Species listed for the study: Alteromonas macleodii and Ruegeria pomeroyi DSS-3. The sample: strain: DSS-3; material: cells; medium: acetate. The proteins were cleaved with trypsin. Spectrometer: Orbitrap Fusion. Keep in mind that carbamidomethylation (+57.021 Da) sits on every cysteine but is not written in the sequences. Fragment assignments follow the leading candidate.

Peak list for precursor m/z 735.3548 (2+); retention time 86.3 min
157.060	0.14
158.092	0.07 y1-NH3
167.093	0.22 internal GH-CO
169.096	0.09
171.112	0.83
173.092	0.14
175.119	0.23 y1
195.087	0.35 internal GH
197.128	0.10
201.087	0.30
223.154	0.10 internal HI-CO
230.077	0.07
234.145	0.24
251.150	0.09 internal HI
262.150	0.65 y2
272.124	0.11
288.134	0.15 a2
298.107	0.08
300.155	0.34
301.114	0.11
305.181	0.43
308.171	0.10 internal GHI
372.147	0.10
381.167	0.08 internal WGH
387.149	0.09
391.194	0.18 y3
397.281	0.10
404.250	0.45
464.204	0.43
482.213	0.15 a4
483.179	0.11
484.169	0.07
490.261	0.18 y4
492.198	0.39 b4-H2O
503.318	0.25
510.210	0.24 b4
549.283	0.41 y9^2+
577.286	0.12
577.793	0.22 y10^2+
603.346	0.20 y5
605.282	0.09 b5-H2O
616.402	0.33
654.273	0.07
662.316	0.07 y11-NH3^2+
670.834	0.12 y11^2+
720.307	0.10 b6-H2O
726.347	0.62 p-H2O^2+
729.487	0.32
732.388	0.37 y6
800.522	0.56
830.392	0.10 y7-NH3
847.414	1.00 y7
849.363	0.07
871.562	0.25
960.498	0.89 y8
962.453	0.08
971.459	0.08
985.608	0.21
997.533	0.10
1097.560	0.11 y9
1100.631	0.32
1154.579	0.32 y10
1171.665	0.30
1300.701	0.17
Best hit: EWGHIDEIVESR
Reliability: 99%
Elemental formula: C64H96N18O22 | Matched intensity: 51% | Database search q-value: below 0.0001 | Protein: ATP-dependent Clp protease proteolytic subunit (clpP, Q5LUQ0) | Measured neutral mass: 1468.695 Da
Probable second peptide in the scan: VAEADNAALLVVASK (2+), giving b2 171.112, y2 234.145, b3 300.155, y3 305.181, y4 404.250, y5 503.318, y6 616.402, y7 729.487, y8 800.522, y9 871.562, y10 985.608, y11 1100.631, y12 1171.665